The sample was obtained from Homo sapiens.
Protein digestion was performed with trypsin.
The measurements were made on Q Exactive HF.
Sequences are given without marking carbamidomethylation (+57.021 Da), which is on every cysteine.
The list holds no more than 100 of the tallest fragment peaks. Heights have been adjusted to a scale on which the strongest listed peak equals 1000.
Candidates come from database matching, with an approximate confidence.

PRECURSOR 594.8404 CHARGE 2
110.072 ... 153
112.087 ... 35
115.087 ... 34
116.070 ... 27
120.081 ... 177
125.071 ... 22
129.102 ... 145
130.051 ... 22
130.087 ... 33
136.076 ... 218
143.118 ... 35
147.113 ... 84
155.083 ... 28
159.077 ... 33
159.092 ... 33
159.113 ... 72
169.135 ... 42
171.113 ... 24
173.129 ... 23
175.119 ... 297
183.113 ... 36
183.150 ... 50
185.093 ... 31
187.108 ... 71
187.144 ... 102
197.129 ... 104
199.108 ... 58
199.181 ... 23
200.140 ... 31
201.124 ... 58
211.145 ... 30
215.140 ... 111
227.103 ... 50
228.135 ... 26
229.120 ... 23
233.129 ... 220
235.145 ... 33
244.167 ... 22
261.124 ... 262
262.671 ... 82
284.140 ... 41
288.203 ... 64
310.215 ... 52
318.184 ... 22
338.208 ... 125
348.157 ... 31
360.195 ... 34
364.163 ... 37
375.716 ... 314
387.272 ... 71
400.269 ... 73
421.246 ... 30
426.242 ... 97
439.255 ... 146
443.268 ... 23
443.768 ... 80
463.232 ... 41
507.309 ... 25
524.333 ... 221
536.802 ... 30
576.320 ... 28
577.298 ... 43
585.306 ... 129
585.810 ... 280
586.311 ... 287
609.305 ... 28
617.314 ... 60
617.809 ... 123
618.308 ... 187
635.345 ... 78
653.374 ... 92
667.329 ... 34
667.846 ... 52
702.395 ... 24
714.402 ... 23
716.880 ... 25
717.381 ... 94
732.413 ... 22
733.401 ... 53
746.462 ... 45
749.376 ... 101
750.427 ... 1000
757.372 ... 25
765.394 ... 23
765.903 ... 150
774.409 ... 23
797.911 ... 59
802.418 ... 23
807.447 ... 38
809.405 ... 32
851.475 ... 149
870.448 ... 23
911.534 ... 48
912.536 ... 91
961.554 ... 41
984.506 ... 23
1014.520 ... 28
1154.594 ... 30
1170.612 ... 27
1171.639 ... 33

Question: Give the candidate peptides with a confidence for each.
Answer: [Gln->pyro-Glu]-QLLTPEHVLR, probability 99%

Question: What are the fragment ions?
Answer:
m/z 110.072: H immonium
m/z 112.087: R-17 immonium
m/z 175.119: y1
m/z 197.129: a2
m/z 288.203: y2
m/z 310.215: a3
m/z 318.184: y5-18^2
m/z 338.208: b3
m/z 364.163: int PEH
m/z 375.716: y6^2
m/z 387.272: y3
m/z 421.246: b4-18
m/z 426.242: y7^2
m/z 439.255: b4
m/z 463.232: int PEHV
m/z 507.309: y4-17
m/z 524.333: y4
m/z 653.374: y5
m/z 732.413: y6-18
m/z 733.401: y6-17
m/z 750.427: y6
m/z 802.418: b7
m/z 851.475: y7

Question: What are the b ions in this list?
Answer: b3, b4 and b7.